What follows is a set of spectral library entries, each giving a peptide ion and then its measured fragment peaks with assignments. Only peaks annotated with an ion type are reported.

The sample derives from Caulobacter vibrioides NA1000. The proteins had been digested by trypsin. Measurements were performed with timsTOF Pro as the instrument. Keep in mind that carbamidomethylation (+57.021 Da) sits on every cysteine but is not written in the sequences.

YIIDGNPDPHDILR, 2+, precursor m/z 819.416
249.158 12 a2+
277.153 19 b2+
390.239 3 b3+
401.283 5 y3+
481.759 4 y8++
505.269 4 b4+
516.318 2 y4+
538.779 4 y9++
653.370 3 y5+
659.303 4 b6-NH3+
672.335 3 y12-H2O++
676.330 14 b6+
681.339 7 y12++
750.425 26 y6+
888.398 4 b8+
962.502 31 y8+
1104.514 2 b10-H2O+
1133.578 9 y10+
1248.600 3 y11+
1344.679 7 y12-NH3+
1361.688 5 y12+
1637.830 100 precursor+
Conf.: 99%

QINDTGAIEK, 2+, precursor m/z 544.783
242.150 5 b2+
258.143 19 y2-H2O+
276.154 22 y2+
339.170 9 b3-NH3+
389.239 33 y3+
454.195 6 b4-NH3+
460.270 10 y4+
517.296 56 y5+
536.262 16 precursor-NH3++
555.237 25 b5-NH3+
572.268 8 b5+
611.280 5 b6-H2O+
618.346 61 y6+
682.315 32 b7-H2O+
715.359 6 y7-H2O+
733.372 72 y7+
795.400 15 b8-H2O+
813.403 5 b8+
829.395 30 y8-H2O+
830.381 21 y8-NH3+
847.411 100 y8+
924.435 15 b9-H2O+
960.493 19 y9+
Conf.: 99%

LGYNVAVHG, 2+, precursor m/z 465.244
213.094 100 y2+
312.164 18 y3+
383.202 94 y4+
456.233 22 precursor-H2O++
482.270 55 y5+
579.286 67 y6-NH3+
596.314 100 y6+
759.379 88 y7+
816.391 97 y8+
Conf.: 99%

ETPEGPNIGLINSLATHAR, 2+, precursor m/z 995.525
457.192 1 b4+
484.264 1 y4+
496.207 1 b5-H2O+
555.297 2 y5+
608.299 1 internal PEGPNI
755.417 1 y7+
838.397 3 b8+
869.454 4 y8+
982.541 4 y9+
1152.646 5 y11+
1458.807 1 y14-H2O+
1476.835 4 y14+
1533.849 5 y15+
1759.947 25 y17+
1990.035 100 precursor+
Conf.: 99%

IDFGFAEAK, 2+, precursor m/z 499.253
218.147 2 y2+
229.117 10 b2+
235.106 5 internal DF-CO
263.102 6 internal DF
276.133 4 internal GFA
320.121 13 internal DFG
329.181 15 y3-H2O+
347.189 19 y3+
348.154 4 internal FAE
352.164 9 internal FGF
405.175 5 internal GFAE
418.228 26 y4+
423.202 6 internal FGFA
467.193 7 internal DFGF
565.298 27 y5+
622.318 76 y6+
751.375 4 y7-H2O+
769.385 100 y7+
866.408 8 y8-H2O+
884.414 70 y8+
Conf.: 99%

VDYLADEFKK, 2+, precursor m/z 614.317
215.102 2 b2+
249.158 7 internal YL-CO
251.100 6 internal DY-CO
257.197 1 y2-H2O+
275.206 6 y2+
276.168 3 internal FK
277.154 4 internal YL
279.096 3 internal DY
316.111 6 internal ADE
350.171 1 a3+
378.165 27 b3+
392.146 3 internal DEF
392.183 5 internal DYL
422.277 12 y3+
429.196 2 internal LADE
463.182 5 internal ADEF
463.217 6 internal DYLA
463.255 6 a4+
491.249 2 b4+
498.757 1 y8-NH3++
533.304 5 y4-H2O+
551.316 13 y4+
562.287 2 b5+
605.310 3 precursor-H2O++
648.329 1 y5-H2O+
666.344 24 y5+
677.309 2 b6+
719.372 5 y6-H2O+
737.381 100 y6+
832.451 3 y7-H2O+
850.466 50 y7+
995.526 2 y8-H2O+
1013.530 63 y8+
1110.543 3 y9-H2O+
1128.557 39 y9+
1227.627 46 precursor+
Conf.: 99%